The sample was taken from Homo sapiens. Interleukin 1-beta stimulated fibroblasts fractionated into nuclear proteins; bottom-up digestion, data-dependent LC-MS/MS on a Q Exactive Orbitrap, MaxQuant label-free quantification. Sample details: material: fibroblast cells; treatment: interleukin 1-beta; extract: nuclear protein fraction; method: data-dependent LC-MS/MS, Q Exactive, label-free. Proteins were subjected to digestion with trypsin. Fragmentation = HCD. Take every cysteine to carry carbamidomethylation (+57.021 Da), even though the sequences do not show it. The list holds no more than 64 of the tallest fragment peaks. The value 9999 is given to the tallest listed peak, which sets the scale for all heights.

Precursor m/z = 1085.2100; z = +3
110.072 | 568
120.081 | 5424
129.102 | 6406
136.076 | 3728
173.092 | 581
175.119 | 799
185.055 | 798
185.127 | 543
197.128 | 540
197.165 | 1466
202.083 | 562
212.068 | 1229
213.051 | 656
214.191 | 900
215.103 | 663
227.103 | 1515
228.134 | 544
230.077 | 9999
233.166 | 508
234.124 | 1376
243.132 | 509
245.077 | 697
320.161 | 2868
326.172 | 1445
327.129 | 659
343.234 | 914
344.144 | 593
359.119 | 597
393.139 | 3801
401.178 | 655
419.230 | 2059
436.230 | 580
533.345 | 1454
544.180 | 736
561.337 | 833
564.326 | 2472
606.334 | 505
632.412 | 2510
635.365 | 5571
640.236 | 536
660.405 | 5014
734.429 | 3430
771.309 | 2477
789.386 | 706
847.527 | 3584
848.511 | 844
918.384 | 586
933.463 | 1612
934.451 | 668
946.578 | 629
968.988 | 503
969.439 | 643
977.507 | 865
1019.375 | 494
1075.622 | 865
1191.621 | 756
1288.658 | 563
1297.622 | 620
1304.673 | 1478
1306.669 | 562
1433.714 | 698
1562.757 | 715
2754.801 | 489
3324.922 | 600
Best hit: KITAFVPN[Deamidated]DGCLNFIEENDEVLVAGFGRK, probability 0.70; alternatively KITAFVPNDGCLN[Deamidated]FIEENDEVLVAGFGRK, probability 0.10; alternatively KITAFVPNDGCLNFIEENDEVLVAGFGRK isolated at M+1, probability 0.10
Species: Homo sapiens
Peak identities, taking the likeliest candidate: 120.081 [immonium F], 129.102 [y1-H2O], 214.191 [a2], 228.134 [internal VAG], 320.161 [internal TAF], 343.234 [b3], 344.144 [internal DEV], 359.119 [internal END], 419.230 [internal TAFV], 533.345 [a5], 561.337 [b5], 564.326 [y5], 632.412 [a6], 635.365 [y6], 660.405 [b6], 734.429 [y7], 847.527 [y8], 946.578 [y9], 968.988 [y17++], 1075.622 [y10], 1297.622 [y23++], 1304.673 [y12], 1433.714 [y13], 1562.757 [y14]